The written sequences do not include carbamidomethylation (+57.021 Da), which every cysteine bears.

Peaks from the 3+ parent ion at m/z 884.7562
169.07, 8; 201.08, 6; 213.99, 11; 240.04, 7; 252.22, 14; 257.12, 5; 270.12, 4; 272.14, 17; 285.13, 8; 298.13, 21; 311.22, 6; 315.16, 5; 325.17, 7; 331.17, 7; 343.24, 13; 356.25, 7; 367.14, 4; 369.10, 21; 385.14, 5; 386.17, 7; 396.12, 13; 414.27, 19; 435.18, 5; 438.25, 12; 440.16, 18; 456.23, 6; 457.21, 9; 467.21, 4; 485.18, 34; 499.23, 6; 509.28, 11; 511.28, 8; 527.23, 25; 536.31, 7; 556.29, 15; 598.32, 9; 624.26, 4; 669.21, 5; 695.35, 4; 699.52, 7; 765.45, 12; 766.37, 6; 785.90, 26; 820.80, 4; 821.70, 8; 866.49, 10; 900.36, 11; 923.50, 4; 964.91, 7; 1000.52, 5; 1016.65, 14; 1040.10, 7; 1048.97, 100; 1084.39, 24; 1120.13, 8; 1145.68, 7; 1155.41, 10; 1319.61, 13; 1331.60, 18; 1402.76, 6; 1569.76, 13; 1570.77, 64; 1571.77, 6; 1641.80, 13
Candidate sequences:
* AAEAAAAPAESAAPAAGEEPSK(+8)EEGEPK(+8): 99%
Formula: C98[13C]12H174N26[15N]4O45
Matched intensity: 63%
Protein: Brain acid soluble protein 1 (BASP1, P80723)
Location: 122-149
Species: Homo sapiens
Ions assigned:
252.22	y2+ +PK(+8)
438.25	y4+ +GE
1016.65	y9+
1145.68	y10+ +E
1331.60	y12+ +GE
1402.76	y13+ +A
1570.77	y15+ +PA
785.90	y15++
1641.80	y16+ +A
821.70	y16++
900.36	y18++ +SA
964.91	y19++ +E
1000.52	y20++ +A
1048.97	y21++ +P
1084.39	y22++ +A
1120.13	y23++ +A
1155.41	y24++ +A
272.14	b3+ +AAE
343.24	b4+ +A
414.27	b5+ +A
485.18	b6+ +A
556.29	b7+ +A
1040.10	y21-H2O++
325.17	b4-H2O+
396.12	b5-H2O+
467.21	b6-H2O+
315.16	a4+
386.17	a5+
457.21	a6+
1571.77	y15+ 13C

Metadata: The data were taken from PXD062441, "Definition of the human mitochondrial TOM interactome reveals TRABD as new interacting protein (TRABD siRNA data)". The sample was sourced from Homo sapiens. The digesting enzyme was trypsin. Instrument: Orbitrap Ascend; fragmentation: HCD. MS2 resolution: low (0.5 m/z tolerance).